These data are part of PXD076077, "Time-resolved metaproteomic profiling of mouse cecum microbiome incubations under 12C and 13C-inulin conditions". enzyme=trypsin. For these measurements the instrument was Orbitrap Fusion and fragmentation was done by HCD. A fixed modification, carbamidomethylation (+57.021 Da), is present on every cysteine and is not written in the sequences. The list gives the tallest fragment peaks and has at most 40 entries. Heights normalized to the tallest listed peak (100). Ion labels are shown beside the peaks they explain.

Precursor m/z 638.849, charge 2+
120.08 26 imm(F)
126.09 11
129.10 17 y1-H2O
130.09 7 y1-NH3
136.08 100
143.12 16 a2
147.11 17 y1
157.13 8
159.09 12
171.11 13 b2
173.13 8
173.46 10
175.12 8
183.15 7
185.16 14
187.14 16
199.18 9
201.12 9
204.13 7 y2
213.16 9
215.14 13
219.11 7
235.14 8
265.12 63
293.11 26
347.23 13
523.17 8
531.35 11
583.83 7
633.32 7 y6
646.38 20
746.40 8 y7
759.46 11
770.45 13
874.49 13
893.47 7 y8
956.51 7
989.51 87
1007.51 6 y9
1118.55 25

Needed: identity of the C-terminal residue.
K (lysine).

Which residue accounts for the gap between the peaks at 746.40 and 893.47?
The spacing of 147.07 matches phenylalanine (F), whose residue mass is 147.07.

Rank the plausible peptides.
AVVNFIDVNTGK
Confidence in the match: almost certain

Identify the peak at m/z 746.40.
The ion at m/z 746.40 is y7, corresponding to the last 7 residues (IDVNTGK), charge 1+.